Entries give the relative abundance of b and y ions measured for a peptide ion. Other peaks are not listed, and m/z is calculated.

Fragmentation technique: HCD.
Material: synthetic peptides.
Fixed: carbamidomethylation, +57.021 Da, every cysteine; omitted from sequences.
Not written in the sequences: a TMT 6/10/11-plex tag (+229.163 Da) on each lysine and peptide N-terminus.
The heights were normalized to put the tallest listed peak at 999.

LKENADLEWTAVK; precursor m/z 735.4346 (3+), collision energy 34
343.254	20	b1
350.760	20	b2^2
376.276	300	y1
415.281	60	b3^2
472.302	70	b4^2
475.344	240	y2
507.821	60	b5^2
546.381	360	y3
565.335	999	b6^2
621.877	270	b7^2
647.429	420	y4
686.398	849	b8^2
700.512	10	b2
779.438	180	b9^2
829.961	120	b10^2
833.508	230	y5
865.480	70	b11^2
915.014	20	b12^2
931.525	20	y12^2
943.598	20	b4
962.551	90	y6
1075.635	100	y7
1129.662	90	b6
1190.662	20	y8
1242.746	20	b7
1371.788	70	b8

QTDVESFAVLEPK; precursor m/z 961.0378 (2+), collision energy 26
358.229	100	b1
376.276	40	y1
459.276	40	b2
473.328	999	y2
574.303	230	b3
602.371	170	y3
673.372	80	b4
715.455	150	y4
802.414	90	b5
814.524	60	y5
885.561	60	y6
889.446	40	b6
1032.629	20	y7
1036.515	50	b7
1107.552	60	b8
1119.661	40	y8
1206.620	70	b9
1248.704	20	y9
1319.704	50	b10
1347.772	40	y10
1448.747	120	b11

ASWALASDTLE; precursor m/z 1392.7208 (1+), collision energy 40
261.145	10	y2
301.207	529	b1
388.239	999	b2
574.319	809	b3
645.356	789	b4
758.440	220	b5
829.477	60	b6
1031.536	50	b8

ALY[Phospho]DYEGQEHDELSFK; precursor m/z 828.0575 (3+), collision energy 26
301.207	100	b1
376.276	390	y1
414.291	80	b2
523.344	310	y2
552.798	739	y7^2
610.376	829	y3
617.319	240	y8^2
681.349	90	y9^2
709.859	759	y10^2
723.460	430	y4
758.321	500	b10^2
772.348	480	b4
774.381	60	y11^2
815.835	999	b11^2
852.503	450	y5
855.912	679	y12^2
880.356	949	b12^2
935.411	160	b5
936.898	729	b13^2
967.530	400	y6
980.414	110	b14^2
1064.454	370	b6
1091.483	50	y15^2
1104.589	150	y7
1121.475	80	b7
1249.534	140	b8
1378.577	250	b9

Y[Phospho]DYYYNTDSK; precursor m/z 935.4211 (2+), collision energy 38
376.276	380	y1
463.308	999	y2
473.200	220	b1
578.335	140	y3
588.227	939	b2
679.382	200	y4
751.290	350	b3
793.425	230	y5
914.353	310	b4
956.489	230	y6
1077.417	120	b5
1119.552	120	y7
1191.460	110	b6
1282.615	160	y8
1397.642	70	y9
1407.534	140	b8

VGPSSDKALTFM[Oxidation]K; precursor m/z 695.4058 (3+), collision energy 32
329.239	609	b1
376.276	200	y1
386.260	220	b2
523.311	60	y2
565.335	220	b7^2
570.345	30	b4
600.853	380	b8^2
656.907	769	y7^2
657.395	999	b9^2
670.380	110	y3
707.919	300	b10^2
714.420	20	y8^2
757.936	30	y9^2
771.427	130	y4
772.404	539	b6
781.453	90	b11^2
801.452	10	y10^2
849.979	60	y11^2
854.971	40	b12^2
878.489	270	y12^2
884.511	40	y5
955.548	70	y6

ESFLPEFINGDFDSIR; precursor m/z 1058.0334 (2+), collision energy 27
175.119	150	y1
288.203	30	y2
359.213	240	b1
375.235	529	y3
446.245	130	b2
490.262	30	y4
593.313	350	b3
637.330	430	y5
706.397	999	b4
752.357	10	y6
761.880	20	y13^2
803.450	30	b5
809.379	100	y7
923.422	60	y8
932.493	110	b6
1036.506	60	y9
1079.561	70	b7
1183.574	70	y10
1192.645	60	b8
1306.688	30	b9
1409.670	330	y12
1478.736	90	b11
1522.754	40	y13
1740.832	20	b13
1756.854	20	y15

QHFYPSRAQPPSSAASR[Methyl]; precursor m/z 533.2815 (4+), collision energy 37
120.081	529	imm F
189.135	130	y1
248.147	230	b2^2
276.167	20	y2
321.682	210	b3^2
345.182	20	y7^2
347.204	50	y3
358.229	190	b1
393.709	80	y8^2
403.213	60	b4^2
418.241	50	y4
448.905	80	b9^3
481.256	30	b10^3
495.288	719	b2
505.273	120	y5
573.306	30	b7^2
592.305	130	y6
608.825	30	b8^2
614.823	40	y12^2
642.356	130	b3
663.350	999	y13^2
672.854	270	b9^2
689.358	120	y7
721.381	30	b10^2
744.881	260	y14^2
786.410	100	y8
805.419	40	b4
818.416	70	y15^2
985.506	20	y10

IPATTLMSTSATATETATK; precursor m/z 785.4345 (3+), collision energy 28
343.254	240	b1
376.276	569	y1
477.323	999	y2
511.344	40	b3
548.361	609	y3
612.392	80	b4
649.408	829	y4
713.440	180	b5
778.451	470	y5
826.524	400	b6
879.498	769	y6
950.536	270	y7
957.564	330	b7
1044.596	130	b8
1051.583	280	y8
1122.620	120	y9
1145.644	90	b9
1209.652	70	y10
1232.676	90	b10
1303.713	90	b11
1404.761	40	b12

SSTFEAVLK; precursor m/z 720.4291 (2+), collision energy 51
317.202	839	b1
376.276	360	y1
404.234	799	b2
489.360	250	y2
505.282	999	b3
588.428	60	y3
652.350	599	b4
659.465	40	y4
781.393	959	b5
852.430	180	b6
951.498	20	b7